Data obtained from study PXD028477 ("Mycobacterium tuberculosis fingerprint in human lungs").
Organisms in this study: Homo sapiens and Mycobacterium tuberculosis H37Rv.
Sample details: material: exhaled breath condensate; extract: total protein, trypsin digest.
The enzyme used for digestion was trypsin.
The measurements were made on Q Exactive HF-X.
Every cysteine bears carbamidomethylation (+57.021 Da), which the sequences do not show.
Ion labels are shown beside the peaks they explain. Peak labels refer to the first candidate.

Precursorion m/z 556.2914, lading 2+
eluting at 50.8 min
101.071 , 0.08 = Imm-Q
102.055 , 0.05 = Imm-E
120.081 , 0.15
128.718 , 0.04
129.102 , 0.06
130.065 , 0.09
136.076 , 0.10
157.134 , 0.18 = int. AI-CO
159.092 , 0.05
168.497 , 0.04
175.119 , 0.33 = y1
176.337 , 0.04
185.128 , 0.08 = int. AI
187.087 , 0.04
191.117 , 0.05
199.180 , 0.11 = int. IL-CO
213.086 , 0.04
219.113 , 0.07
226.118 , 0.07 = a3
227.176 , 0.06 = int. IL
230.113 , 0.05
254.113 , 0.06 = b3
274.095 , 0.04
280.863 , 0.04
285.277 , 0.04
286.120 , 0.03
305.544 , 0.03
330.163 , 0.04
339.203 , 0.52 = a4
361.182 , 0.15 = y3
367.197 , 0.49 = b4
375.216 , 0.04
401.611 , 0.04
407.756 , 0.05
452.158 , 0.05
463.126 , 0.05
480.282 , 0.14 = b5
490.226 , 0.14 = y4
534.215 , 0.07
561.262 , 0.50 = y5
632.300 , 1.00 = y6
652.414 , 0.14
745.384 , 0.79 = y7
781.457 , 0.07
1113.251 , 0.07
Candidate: [Gln->pyro-Glu]-QAAILAAEADR, high, 99%
Modified residues: cyclisation to pyroglutamate on the N-terminus
Elemental formula: C47H78N14O17
Calculated monoisotopic mass: 1110.5669 Da
Explained intensity: 75%
Organism: Mycobacterium tuberculosis
Measured neutral mass: 1110.568 Da